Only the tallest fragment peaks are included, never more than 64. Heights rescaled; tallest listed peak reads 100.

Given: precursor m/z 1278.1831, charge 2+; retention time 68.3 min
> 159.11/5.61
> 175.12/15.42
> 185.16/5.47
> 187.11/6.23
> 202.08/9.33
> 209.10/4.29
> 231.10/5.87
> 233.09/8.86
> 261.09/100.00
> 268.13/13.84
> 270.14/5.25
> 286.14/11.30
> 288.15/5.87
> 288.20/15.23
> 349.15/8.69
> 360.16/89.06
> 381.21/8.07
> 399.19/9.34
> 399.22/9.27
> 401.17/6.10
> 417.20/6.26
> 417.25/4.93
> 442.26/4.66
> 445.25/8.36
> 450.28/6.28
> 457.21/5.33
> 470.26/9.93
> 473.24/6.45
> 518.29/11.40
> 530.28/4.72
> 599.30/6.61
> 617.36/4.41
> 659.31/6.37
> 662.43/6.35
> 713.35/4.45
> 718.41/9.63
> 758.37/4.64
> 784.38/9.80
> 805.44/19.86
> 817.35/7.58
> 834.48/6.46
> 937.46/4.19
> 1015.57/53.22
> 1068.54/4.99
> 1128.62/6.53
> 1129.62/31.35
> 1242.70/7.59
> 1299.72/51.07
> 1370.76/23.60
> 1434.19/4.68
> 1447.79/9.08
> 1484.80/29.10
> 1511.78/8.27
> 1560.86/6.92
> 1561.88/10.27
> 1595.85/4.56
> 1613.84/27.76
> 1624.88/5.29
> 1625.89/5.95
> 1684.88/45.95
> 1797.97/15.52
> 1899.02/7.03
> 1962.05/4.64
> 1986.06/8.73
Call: MEVIPSTLAENAGLNPISTVTELR
Match probability: 90%
Lower-ranked matches: none in contention
Calculated mass: 2554.3313 Da; Share of listed intensity explained: 76%; Backbone bonds with an ion: 21 of 23; Protein: T-complex protein 1 subunit delta (CCT4, P50991); Species: Homo sapiens
Explained peaks: b(2)+ 261.09, b(3)+ 360.16, y(9)+ 1015.57, y(12)+ 1299.72, y(16)+ 1684.88, y(10)+ 1129.62, y(14)+ 1484.80, y(15)+ 1613.84, y(13)+ 1370.76, y(7)+ 805.44, y(17)+ 1797.97, y(1)+ 175.12, y(2)+ 288.20, PST-H2O internal 268.13, y(4)+ 518.29, PST internal 286.14, PSTLA internal 470.26, y(6)+ 718.41, IPST internal 399.22, a(2)+ 233.09, y(19)+ 1986.06, a(4)+ 445.25, y(11)+ 1242.70, y(18)+ 1899.02, PSTLAE internal 599.30, b(4)+ 473.24, TE internal 231.10, STV internal 288.15, STV-H2O internal 270.14, y(3)+ 417.25, b(7)+ 758.37, y(5)+ 617.36

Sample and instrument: Sample from Homo sapiens. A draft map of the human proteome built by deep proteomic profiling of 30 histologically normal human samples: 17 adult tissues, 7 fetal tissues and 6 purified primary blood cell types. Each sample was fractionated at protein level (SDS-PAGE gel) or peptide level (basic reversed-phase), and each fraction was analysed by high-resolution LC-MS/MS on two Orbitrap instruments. Sample details: clinical group: histologically normal; time: fetal; material: liver; extract: basic reversed-phase peptide fractionation; method: basic reversed-phase fractionation, LTQ Orbitrap Elite; fraction: 01. Precursors were fragmented using HCD.